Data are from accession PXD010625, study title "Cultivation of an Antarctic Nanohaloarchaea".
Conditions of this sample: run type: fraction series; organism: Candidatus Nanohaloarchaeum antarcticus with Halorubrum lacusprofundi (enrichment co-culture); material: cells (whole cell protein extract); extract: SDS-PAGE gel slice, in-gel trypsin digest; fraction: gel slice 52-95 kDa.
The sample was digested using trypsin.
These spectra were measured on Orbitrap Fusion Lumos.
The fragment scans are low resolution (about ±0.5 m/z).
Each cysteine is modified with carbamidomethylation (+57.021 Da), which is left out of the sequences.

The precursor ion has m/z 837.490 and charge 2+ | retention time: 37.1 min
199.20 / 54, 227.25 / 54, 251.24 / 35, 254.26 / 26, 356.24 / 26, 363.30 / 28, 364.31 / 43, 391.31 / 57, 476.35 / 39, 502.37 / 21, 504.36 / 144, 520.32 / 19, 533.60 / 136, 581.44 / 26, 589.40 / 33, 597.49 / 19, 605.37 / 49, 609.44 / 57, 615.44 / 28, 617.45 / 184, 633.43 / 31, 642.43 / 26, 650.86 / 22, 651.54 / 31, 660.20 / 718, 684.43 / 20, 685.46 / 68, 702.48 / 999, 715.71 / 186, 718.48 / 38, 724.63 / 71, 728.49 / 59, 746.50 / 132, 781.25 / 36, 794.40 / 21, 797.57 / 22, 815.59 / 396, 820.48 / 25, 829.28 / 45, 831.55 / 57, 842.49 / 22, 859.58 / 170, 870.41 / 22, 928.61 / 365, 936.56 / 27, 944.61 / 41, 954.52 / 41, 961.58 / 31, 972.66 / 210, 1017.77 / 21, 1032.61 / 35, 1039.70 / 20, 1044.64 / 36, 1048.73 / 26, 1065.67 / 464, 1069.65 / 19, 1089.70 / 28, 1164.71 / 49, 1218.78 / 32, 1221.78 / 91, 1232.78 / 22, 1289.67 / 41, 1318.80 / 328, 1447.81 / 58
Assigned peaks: 199.20 -> a2, 227.25 -> b2, 356.24 -> b3, 533.60 -> y9^2, 581.44 -> a6, 605.37 -> y5, 609.44 -> b6, 660.20 -> y12^2, 684.43 -> y6-H2O, 685.46 -> y6-NH3, 702.48 -> y6, 715.71 -> y13-H2O^2, 718.48 -> a7, 724.63 -> y13^2, 728.49 -> b7-H2O, 746.50 -> b7, 797.57 -> y7-H2O, 815.59 -> y7, 831.55 -> a8, 859.58 -> b8, 928.61 -> y8, 944.61 -> a9, 972.66 -> b9, 1048.73 -> y9-NH3, 1065.67 -> y9, 1069.65 -> b10, 1164.71 -> y10, 1221.78 -> y11, 1318.80 -> y12, 1447.81 -> y13
Candidate sequences:
  LLEPGVHLIPPFVSR (confident, 99%)
Mods: none | Molecular formula: C80H128N20O19 | Explained intensity: 79% | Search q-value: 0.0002 | Neutral mass: 1672.965 Da | Residues the ladder does not order: P11-R15